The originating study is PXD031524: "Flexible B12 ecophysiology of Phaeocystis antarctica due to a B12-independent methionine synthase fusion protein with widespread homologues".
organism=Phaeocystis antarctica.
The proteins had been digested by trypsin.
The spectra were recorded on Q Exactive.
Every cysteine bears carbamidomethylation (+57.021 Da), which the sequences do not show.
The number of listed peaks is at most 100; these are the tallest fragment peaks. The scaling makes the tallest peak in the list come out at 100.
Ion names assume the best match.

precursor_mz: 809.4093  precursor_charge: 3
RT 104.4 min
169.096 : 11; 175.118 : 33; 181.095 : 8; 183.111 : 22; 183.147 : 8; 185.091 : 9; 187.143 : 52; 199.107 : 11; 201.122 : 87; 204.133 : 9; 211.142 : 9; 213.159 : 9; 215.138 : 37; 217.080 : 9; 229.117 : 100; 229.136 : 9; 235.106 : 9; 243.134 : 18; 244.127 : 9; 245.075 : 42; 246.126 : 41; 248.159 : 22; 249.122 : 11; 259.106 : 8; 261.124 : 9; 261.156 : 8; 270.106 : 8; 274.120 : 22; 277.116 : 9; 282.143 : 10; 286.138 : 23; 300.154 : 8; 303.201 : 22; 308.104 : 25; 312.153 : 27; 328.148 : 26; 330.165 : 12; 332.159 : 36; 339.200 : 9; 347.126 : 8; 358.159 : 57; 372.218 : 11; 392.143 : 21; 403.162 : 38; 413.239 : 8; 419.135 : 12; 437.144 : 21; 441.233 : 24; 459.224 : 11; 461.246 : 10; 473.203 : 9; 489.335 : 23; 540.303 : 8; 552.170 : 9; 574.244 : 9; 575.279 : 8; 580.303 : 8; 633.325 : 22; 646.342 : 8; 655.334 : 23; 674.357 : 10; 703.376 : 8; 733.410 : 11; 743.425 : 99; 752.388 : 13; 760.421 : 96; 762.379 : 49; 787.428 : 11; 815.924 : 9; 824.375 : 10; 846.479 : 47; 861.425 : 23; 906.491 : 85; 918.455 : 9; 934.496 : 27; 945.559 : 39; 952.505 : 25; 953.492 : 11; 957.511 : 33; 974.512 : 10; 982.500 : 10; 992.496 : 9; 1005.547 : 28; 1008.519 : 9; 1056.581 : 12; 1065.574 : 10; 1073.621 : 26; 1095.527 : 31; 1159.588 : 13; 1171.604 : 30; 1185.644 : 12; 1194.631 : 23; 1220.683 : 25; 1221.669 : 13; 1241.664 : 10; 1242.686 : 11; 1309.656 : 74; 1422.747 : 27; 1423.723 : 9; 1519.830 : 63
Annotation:
| m/z | ion |
|---|---|
| 229.12 | b2 |
| 760.42 | y13^2+ |
| 201.12 | a2 |
| 1519.83 | y13 |
| 358.16 | b3 |
| 846.48 | y7 |
| 945.56 | y8 |
| 403.16 | internal CLE |
| 328.15 | internal EPT |
| 1073.62 | y9 |
| 1220.68 | y10 |
| 441.23 | internal LEPT |
| 489.34 | y4 |
| 248.16 | y2 |
| 437.14 | internal EFC |
| 392.14 | internal DEF |
| 330.17 | a3 |
| 419.14 | internal EFC-H2O |
| 1056.58 | y9-NH3 |
| 733.41 | y6 |
| 282.14 | internal PTT-H2O |
| 815.92 | y14-H2O^2+ |
| 552.17 | internal DEFC |
| 300.15 | internal PTT |
| 575.28 | internal PTTFQ |
| 703.38 | y12-NH3^2+ |
Peptide: IDEFCLEPTTFQVLEDKLTK (0.99)
Mods: only the fixed ones | Molecular formula: C109H172N24O36S | Explained intensity: 36% | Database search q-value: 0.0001 | From protein: Uncharacterized protein (PANT1444_LOCUS10839, A0A7S0EMT2) | Position in protein: 117-136 | Species: Phaeocystis antarctica | Precursor neutral mass: 2425.206 Da